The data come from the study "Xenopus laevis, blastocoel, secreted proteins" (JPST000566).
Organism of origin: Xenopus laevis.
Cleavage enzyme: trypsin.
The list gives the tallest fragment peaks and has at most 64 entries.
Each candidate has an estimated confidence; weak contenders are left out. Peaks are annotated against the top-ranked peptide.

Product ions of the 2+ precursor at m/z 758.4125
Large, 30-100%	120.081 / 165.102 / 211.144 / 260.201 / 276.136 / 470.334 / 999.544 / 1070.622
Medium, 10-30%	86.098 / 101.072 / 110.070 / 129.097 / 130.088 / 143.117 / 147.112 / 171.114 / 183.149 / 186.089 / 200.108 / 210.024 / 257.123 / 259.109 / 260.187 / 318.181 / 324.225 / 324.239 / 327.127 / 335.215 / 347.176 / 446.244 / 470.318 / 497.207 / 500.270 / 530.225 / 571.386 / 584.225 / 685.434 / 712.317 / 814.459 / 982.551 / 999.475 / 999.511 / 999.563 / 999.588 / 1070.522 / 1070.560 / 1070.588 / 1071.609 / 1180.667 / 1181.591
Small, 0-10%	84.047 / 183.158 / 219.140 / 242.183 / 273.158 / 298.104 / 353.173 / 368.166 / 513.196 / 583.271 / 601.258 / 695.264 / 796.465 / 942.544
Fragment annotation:
147.112 y1 +K
260.201 y2 +L
470.334 y4 +PI
571.386 y5 +T
685.434 y6 +N
814.459 y7 +E
942.544 y8 +Q
999.544 y9 +G
500.270 y9^2
1070.588 y10 +A
171.114 b2 +AV
318.181 b3 +F
446.244 b4 +Q
130.088 y1-NH3
242.183 y2-H2O
796.465 y7-H2O
982.551 y9-NH3
1180.667 y11-H2O
1181.591 y11-NH3
143.117 a2
183.149 int. PI-CO
186.089 int. GQ
200.108 int. QA
211.144 int. PI
257.123 int. QAG
276.136 int. FQ
324.225 int. PIL
347.176 int. FQA
84.047 Imm-E-H2O
86.098 Imm-L/I
101.072 Imm-Q
120.081 Imm-F
1071.609 y10 13C
Interpretation: AVFQAGQENTPILK
P(correct): 99%
Runners-up: none
Modified residues: none | Molecular formula: C68H110N18O21 | Theoretical neutral mass: 1514.8093 Da | Mass error: +0.8 ppm | Share of listed intensity explained: 63% | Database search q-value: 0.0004 | Order taken from the database: A1-V2, P11-I12